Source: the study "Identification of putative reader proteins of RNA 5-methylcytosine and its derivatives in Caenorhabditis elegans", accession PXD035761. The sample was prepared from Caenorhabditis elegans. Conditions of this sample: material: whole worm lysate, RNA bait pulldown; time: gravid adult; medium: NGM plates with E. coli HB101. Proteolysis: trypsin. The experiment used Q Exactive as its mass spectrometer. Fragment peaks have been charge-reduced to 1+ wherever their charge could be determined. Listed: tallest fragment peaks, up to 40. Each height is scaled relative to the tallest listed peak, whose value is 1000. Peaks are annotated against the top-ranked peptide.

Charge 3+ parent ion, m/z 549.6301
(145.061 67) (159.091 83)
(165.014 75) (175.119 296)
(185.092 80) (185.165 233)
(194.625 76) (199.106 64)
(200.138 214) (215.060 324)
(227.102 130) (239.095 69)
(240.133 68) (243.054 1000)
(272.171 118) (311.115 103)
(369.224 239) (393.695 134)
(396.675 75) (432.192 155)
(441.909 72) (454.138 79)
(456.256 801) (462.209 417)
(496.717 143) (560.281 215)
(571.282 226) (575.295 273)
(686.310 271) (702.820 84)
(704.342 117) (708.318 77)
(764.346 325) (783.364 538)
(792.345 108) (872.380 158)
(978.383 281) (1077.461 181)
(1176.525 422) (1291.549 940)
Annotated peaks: 175.119: y1, 272.171: y2, 369.224: y3, 456.256: y4, 571.282: y5, 686.310: y6, 783.364: y7, 185.165: a2
Proposed peptide: VIKPEPLSPDN(+0.98)SPPR, near certain
Elemental formula: C73H119N19O24 | Calculated monoisotopic mass: 1645.8675 Da | Precursor error: +0.6 ppm | Intensity explained: 29%